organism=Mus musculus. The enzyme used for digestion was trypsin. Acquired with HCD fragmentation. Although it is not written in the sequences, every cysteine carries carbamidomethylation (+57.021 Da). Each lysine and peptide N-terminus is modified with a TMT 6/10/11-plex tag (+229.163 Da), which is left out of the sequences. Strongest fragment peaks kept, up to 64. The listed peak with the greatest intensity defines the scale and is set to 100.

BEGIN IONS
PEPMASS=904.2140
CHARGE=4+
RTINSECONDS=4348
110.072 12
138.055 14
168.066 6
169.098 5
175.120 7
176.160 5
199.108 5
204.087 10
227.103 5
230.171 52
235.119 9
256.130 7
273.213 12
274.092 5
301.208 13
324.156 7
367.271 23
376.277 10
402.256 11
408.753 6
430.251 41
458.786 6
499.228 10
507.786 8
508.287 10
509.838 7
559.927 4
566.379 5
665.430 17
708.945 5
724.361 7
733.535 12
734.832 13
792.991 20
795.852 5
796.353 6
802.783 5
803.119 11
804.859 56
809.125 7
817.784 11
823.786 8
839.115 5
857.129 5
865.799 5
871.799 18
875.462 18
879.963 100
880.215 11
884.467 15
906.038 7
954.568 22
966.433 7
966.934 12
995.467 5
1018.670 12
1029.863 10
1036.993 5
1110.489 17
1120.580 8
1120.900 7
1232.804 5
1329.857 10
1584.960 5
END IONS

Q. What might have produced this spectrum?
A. AEPHSEDDSRDAS[Phospho]PPEPASPTIGLDKK
Posterior probability: 99%
Other possibilities: -

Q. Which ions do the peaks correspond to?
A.
ion	m/z
imm(H)	110.072
internal PA	169.098
internal PT	199.108
internal EP	227.103
tag ion	230.171
internal PH	235.119
internal PAS	256.130
a(1)	273.213
b(1)	301.208
internal PPE	324.156
y(2)++	367.271
y(1)	376.277
a(2)	402.256
b(2)	430.251
y(5)++	509.838
y(6)++	566.379
y(8)++	665.430
y(9)++	708.945
y(2)	733.535
b(11)++	734.832
y(11)++	792.991
b(13)-H3PO4++	804.859
y(13)++	906.038
y(14)++	954.568
b(16)-H3PO4++	966.433
b(16)-H3PO4++ M+1	966.934
b(7)	995.467
y(5)	1018.670
b(8)	1110.489
y(7)	1232.804
y(8)	1329.857

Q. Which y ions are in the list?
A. y1, y2, y5, y6, y7, y8, y9, y11, y13 and y14.

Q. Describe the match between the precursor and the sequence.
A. Theoretical m/z = 904.2052, thus error = +9.7 ppm.

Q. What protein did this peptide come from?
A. Sterile alpha motif domain-containing protein 14 (Samd14, Q8K070), residues 161 to 187.